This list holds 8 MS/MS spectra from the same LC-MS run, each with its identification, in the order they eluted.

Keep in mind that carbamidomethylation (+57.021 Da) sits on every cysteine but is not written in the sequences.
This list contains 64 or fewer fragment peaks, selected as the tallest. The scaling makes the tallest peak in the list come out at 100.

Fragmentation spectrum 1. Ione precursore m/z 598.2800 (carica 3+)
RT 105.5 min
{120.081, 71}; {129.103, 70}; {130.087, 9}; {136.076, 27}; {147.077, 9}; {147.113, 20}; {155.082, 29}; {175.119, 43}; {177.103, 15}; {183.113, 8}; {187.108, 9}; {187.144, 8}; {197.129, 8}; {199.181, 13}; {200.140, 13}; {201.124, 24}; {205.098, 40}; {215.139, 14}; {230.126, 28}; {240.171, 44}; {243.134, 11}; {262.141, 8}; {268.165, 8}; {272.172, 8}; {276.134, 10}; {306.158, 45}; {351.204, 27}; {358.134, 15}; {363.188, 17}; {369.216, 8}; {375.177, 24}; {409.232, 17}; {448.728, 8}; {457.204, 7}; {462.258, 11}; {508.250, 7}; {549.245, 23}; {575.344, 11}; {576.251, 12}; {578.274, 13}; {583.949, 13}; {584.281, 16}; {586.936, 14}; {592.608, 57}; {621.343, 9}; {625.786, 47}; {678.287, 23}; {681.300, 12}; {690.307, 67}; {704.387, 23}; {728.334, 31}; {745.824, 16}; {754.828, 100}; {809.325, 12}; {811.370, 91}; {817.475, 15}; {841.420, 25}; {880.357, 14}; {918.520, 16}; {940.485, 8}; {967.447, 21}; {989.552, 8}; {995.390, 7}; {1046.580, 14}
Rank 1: (carb)-KIEEVRDAMENEMR
Conf.: 0.99
Error: -3.5 ppm | From protein: MICOS complex subunit MIC60 (IMMT, Q16891)
Fragment ions: 754.83 is y12^2, 811.37 is y13^2, 690.31 is y11^2, 592.61 is parent-NH3^3, 625.79 is y10^2, 306.16 is y2, 175.12 is y1, 549.25 is y4, 678.29 is y5, 745.82 is y12-H2O^2, 215.14 is int(IE-CO), 880.36 is y7, 576.25 is y9^2, 681.30 is y11-H2O^2, 809.33 is y6, 243.13 is int(IE), 448.73 is b7-NH3^2, 268.17 is b2-NH3, 995.39 is y8

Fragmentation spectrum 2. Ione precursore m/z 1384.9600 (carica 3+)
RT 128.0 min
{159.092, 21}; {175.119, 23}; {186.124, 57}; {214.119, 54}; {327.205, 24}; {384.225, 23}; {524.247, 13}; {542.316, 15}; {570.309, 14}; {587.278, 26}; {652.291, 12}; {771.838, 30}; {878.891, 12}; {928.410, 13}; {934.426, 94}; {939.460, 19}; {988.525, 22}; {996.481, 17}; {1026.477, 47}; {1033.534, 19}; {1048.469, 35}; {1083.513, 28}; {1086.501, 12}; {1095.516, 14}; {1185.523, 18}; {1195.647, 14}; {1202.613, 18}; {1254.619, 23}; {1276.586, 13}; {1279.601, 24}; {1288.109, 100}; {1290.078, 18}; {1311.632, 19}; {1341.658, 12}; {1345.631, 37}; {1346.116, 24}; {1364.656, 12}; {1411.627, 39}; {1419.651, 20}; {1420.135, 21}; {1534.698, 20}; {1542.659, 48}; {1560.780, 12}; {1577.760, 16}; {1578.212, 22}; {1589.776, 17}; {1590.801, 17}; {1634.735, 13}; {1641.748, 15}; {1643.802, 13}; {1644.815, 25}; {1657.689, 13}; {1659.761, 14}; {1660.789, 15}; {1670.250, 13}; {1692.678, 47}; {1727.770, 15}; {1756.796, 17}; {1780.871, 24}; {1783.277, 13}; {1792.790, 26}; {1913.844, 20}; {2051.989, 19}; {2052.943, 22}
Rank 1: NVLGWQDANSTEFDPTTSHPVVVDMPEHNPGQMGGTMR isolated at M+1
Conf.: 0.85
From protein: CTP synthase 1 (CTPS1, P17812)
Fragment ions: 1288.11 is y24^2, 934.43 is y9, 186.12 is a2, 214.12 is b2, 1542.66 is y14, 1026.48 is y19^2, 1411.63 is y13, 1345.63 is y25^2, 1048.47 is y10, 771.84 is y14^2, 327.21 is b3, 1279.60 is y24-NH3^2, 384.23 is b4, 175.12 is y1, 159.09 is imm. W, 1419.65 is b26^2, 1185.52 is y11, 1727.77 is y32^2, 570.31 is b5, 524.25 is int(PTTSH), 928.41 is y17^2, 1634.74 is y30^2, 1783.28 is y33-NH3^2, 1657.69 is y15, 1670.25 is y31^2, 652.29 is y6, 1086.50 is y20-NH3^2, 878.89 is y16^2

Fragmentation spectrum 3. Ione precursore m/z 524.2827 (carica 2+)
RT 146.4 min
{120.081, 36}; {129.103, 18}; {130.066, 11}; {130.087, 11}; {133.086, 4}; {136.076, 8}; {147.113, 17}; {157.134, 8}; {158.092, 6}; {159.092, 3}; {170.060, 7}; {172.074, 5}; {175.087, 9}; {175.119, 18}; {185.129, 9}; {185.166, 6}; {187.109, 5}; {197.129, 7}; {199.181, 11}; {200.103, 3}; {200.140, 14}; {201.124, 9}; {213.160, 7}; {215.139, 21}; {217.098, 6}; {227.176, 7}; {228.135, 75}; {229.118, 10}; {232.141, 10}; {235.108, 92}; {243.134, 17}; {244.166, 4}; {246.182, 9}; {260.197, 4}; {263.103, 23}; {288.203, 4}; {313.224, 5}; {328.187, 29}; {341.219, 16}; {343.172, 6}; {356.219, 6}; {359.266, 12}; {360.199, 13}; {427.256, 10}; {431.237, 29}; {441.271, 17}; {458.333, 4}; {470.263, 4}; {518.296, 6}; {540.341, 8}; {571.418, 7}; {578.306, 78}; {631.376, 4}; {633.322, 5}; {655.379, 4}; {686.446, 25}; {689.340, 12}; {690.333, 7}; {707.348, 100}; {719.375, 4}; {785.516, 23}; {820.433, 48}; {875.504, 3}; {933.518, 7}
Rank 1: (carb)-ALLEFAQGR
Conf.: 0.99
Error: -0.0 ppm | From protein: DNA-directed RNA polymerase, mitochondrial (POLRMT, O00411)
Fragment ions: 707.35 is y6, 578.31 is y5, 228.14 is b2, 820.43 is y7, 120.08 is imm. F, 431.24 is y4, 215.14 is int(LE-CO), 175.12 is y1, 243.13 is int(LE), 341.22 is b3, 200.14 is a2, 360.20 is y3, 689.34 is y6-H2O, 199.18 is int(LL-CO), 232.14 is y2, 933.52 is y8, 227.18 is int(LL), 343.17 is y3-NH3, 356.22 is int(LLE), 158.09 is y1-NH3, 313.22 is a3, 470.26 is b4, 200.10 is int(AQ)

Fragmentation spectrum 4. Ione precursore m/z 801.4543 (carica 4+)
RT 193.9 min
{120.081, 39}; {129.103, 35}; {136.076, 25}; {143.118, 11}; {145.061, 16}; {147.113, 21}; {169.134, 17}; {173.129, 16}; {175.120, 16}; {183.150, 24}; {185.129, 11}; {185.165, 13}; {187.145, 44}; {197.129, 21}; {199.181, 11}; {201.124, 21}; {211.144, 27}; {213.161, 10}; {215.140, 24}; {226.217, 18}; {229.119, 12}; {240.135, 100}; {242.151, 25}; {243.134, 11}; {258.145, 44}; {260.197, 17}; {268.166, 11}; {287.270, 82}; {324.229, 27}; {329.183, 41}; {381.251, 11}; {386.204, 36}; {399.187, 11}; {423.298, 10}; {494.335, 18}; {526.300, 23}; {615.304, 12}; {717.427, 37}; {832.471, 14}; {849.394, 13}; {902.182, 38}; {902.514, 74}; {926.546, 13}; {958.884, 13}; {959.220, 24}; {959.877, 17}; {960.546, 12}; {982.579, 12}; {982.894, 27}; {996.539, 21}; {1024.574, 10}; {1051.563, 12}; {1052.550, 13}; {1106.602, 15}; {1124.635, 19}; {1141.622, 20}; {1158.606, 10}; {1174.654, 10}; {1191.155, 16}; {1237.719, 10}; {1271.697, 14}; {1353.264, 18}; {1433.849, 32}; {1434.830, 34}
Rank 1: (carb)-TLAGLPLLVAYKEDEIPVLKDELIHELK
Conf.: 0.99
Error: -0.6 ppm | From protein: Eukaryotic translation initiation factor 5B (EIF5B, O60841)
Fragment ions: 240.14 is b2-H2O, 902.51 is y23^3 iso1, 258.15 is b2, 329.18 is b3, 902.18 is y23^3, 717.43 is y12^2, 386.20 is b4, 129.10 is y1-H2O, 1433.85 is y12, 324.23 is int(LPL), 242.15 is int(LAG), 136.08 is imm. Y, 959.22 is y25^3 iso1, 526.30 is y4, 996.54 is y8, 147.11 is y1, 1141.62 is y19^2, 1124.64 is y9, 494.34 is int(PLLVA), 260.20 is y2, 145.06 is b1, 1191.16 is y20^2, 958.88 is y25^3, 268.17 is int(GLP), 381.25 is int(GLPL), 1024.57 is y17^2, 1237.72 is y10, 423.30 is int(PLLV)

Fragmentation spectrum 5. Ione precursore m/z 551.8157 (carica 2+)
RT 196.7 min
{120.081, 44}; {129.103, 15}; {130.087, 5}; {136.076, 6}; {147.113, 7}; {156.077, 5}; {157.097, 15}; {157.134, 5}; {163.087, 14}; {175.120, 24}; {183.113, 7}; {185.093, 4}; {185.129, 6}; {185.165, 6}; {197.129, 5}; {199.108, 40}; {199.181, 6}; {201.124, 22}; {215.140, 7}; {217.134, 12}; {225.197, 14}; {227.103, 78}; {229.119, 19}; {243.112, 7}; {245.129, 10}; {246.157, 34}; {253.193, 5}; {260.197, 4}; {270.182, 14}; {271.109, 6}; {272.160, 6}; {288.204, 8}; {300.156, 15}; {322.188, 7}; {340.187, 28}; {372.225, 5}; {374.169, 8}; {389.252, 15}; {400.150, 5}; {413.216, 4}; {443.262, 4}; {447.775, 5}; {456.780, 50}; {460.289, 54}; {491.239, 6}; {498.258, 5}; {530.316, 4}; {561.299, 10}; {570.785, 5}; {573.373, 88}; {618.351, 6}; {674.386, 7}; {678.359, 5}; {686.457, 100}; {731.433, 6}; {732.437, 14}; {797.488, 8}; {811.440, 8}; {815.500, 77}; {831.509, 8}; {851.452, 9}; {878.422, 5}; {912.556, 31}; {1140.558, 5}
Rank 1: (carb)-FPEILATLR
Conf.: 0.99
Error: -1.3 ppm | From protein: Protein HIRA (HIRA, P54198)
Fragment ions: 686.46 is y6, 573.37 is y5, 227.10 is int(PE), 815.50 is y7, 460.29 is y4, 456.78 is y8^2, 120.08 is imm. F, 199.11 is int(PE-CO), 912.56 is y8, 340.19 is int(PEI), 175.12 is y1, 389.25 is y3, 163.09 is a1, 797.49 is y7-H2O, 288.20 is y2, 215.14 is int(TL), 185.13 is int(LA), 157.13 is int(LA-CO), 447.78 is y8-H2O^2, 197.13 is int(TL-H2O), 372.23 is y3-NH3, 443.26 is y4-NH3

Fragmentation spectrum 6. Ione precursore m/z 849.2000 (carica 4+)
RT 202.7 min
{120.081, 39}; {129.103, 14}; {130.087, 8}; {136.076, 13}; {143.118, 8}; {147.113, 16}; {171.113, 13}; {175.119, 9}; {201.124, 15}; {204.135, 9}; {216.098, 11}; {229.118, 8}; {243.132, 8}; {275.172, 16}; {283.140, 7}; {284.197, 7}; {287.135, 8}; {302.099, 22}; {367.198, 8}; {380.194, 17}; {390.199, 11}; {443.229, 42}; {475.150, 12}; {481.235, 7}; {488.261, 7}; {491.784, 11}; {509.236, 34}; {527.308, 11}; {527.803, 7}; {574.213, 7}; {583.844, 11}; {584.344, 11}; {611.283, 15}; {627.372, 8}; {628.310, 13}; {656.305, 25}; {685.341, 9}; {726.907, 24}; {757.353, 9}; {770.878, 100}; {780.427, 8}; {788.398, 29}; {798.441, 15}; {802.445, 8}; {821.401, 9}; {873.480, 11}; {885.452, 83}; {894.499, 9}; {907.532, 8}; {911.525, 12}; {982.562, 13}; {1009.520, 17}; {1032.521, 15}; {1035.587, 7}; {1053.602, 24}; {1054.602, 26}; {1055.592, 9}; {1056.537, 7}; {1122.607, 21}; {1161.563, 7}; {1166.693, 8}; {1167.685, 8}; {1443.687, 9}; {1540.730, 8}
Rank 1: LGLAEQSVLAALSQAVSLTPPGQEFPPAMVDAGK isolated at M+1
Conf.: 0.90
From protein: DNA ligase 1 (LIG1, P18858)
Fragment ions: 770.88 is y15^2, 885.45 is y9, 443.23 is y9^2, 120.08 is imm. F, 509.24 is int(PPGQE), 788.40 is y8, 1054.60 is b11 iso1, 656.31 is int(PPGQEF), 1053.60 is b11, 380.19 is int(PPGQ), 275.17 is y3, 147.11 is y1, 1032.52 is y10, 201.12 is int(LS), 611.28 is int(PPAMVD), 798.44 is b8, 129.10 is y1-H2O, 982.56 is b10, 171.11 is b2, 911.53 is b9, 390.20 is y4, 216.10 is int(QS), 821.40 is y16^2, 894.50 is b9-NH3, 204.14 is y2, 1443.69 is y14, 780.43 is b8-H2O, 287.14 is int(SQA), 130.09 is y1-NH3, 143.12 is a2, 1035.59 is b11-H2O, 283.14 is int(PGQ), 284.20 is b3, 1161.56 is y11

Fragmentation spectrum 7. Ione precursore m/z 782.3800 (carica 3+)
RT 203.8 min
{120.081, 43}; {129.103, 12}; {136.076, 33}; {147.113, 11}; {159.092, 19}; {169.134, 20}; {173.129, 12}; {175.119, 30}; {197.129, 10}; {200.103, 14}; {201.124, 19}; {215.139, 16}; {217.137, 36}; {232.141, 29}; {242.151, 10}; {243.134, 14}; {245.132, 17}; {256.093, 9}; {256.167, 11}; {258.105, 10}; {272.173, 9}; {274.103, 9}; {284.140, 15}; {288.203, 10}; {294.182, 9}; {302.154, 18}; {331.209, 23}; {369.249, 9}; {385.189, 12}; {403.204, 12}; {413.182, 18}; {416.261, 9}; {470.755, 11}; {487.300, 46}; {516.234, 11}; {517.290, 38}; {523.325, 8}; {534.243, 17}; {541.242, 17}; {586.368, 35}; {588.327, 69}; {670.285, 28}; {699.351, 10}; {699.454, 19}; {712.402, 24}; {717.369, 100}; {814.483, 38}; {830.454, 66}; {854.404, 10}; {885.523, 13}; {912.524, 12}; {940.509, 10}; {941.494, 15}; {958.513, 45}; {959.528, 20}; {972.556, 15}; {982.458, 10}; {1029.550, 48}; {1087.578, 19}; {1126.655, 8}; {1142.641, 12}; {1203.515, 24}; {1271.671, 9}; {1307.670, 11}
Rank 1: LMGMTPWEQELAQLEAWVGR
Conf.: 0.90
Error: -6.9 ppm | From protein: Rho guanine nucleotide exchange factor 1 (ARHGEF1, Q92888)
Fragment ions: 717.37 is y6, 588.33 is y5, 830.45 is y7, 1029.55 is y9, 958.51 is y8, 517.29 is y4, 217.14 is a2, 175.12 is y1, 232.14 is y2, 670.29 is int(PWEQE), 1203.52 is b10, 331.21 is y3, 159.09 is imm. W, 302.15 is b3, 413.18 is int(PWE), 534.24 is b5, 245.13 is b2, 541.24 is int(PWEQ), 215.14 is int(EL-CO), 941.49 is y8-NH3, 284.14 is b3-H2O, 200.10 is int(AQ), 243.13 is int(EL), 1142.64 is y10, 385.19 is int(TPW), 470.76 is y8-H2O^2, 516.23 is b5-H2O, 940.51 is y8-H2O, 242.15 is int(QL), 1271.67 is y11

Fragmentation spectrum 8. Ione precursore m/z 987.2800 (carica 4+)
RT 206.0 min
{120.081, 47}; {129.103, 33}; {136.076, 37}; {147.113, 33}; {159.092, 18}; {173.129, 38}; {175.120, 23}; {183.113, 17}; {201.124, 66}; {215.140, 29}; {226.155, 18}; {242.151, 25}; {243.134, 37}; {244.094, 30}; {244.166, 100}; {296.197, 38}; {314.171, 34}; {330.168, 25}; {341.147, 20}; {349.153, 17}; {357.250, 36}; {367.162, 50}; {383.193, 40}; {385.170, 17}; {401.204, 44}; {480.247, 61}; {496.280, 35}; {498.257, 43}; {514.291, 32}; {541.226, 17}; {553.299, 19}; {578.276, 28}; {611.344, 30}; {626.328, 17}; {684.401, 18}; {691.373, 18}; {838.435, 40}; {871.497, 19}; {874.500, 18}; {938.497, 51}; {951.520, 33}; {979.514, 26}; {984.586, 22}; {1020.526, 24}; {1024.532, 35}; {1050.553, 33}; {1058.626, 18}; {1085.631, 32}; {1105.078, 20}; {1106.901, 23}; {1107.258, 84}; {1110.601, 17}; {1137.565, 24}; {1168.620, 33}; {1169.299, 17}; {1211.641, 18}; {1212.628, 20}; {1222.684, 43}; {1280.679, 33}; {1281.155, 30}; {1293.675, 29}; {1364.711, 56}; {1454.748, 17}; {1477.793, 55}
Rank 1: ISLEALGILQSFIHDVGLYPDQEAIHTLSAQLDLPK isolated at M+1
Conf.: 0.85
From protein: DNA-binding protein SATB2 (SATB2, Q9UPW6)
Fragment ions: 244.17 is y2, 201.12 is b2, 938.50 is y17^2, 120.08 is imm. F, 401.20 is int(SLEA), 1222.68 is y11, 173.13 is a2, 296.20 is b3-H2O, 136.08 is imm. Y, 357.25 is y3, 496.28 is b5-H2O, 314.17 is int(LEA), 1280.68 is y23^2, 147.11 is y1, 129.10 is y1-H2O, 514.29 is b5, 1085.63 is y10, 330.17 is int(SLE), 242.15 is int(ALG), 1106.90 is y30^3, 984.59 is y9, 1105.08 is y20^2, 341.15 is int(PDQ), 871.50 is y8, 684.40 is b7, 226.16 is y2-H2O, 541.23 is int(PDQEA), 183.11 is b2-H2O

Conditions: The sample originates from Homo sapiens. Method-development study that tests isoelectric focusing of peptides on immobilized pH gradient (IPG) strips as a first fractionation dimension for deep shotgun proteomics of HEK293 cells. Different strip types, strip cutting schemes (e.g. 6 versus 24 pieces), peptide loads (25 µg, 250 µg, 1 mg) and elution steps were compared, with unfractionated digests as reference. HEK293 protein digest; peptides focused on 7 cm IPG strips (pH 3-10 linear or other gradients), strips cut into pieces, peptides eluted and analysed by LC-MS/MS on a Q Exactive. Recorded for this sample: run type: fraction series; strain: HEK293; material: cells; dose: 250 µg peptide; fraction: 02. Enzyme: trypsin. Fragmentation was done with HCD.